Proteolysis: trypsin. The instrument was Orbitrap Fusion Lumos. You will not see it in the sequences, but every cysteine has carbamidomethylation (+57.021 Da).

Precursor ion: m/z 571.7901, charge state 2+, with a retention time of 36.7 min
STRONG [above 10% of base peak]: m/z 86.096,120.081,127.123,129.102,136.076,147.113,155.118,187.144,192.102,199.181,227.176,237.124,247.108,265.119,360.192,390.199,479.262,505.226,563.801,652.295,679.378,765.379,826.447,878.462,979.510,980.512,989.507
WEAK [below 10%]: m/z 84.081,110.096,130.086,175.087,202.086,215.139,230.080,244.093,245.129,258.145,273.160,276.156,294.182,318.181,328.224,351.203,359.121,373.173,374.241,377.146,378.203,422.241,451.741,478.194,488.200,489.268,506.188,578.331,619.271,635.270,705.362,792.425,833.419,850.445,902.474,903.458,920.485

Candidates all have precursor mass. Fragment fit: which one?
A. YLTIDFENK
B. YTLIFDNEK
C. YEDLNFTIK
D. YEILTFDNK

Option B.

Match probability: 99%
Peak assignments: 652.295 (y5); 136.076 (immonium Y); 237.124 (a2); 765.379 (y6); 878.462 (y7); 247.108 (b2-H2O); 360.192 (b3-H2O); 265.119 (b2); 199.181 (int(LI-CO)); 86.096 (immonium L/I); 505.226 (y4); 147.113 (y1); 390.199 (y3); 980.512 (y8 13C); 979.510 (y8); 120.081 (immonium F); 129.102 (y1-H2O); 227.176 (int(LI)); 187.144 (int(TL-CO)); 215.139 (int(TL)); 130.086 (y1-NH3); 506.188 (int(FDNE)); 489.268 (int(LIFD)); 84.081 (immonium K-NH3); 373.173 (y3-NH3); 377.146 (int(FDN)); 276.156 (y2); 635.270 (y5-NH3); 488.200 (y4-NH3); 378.203 (b3); 258.145 (y2-H2O); 244.093 (int(NE)); 374.241 (int(LIF)); 359.121 (int(DNE)); 328.224 (int(TLI))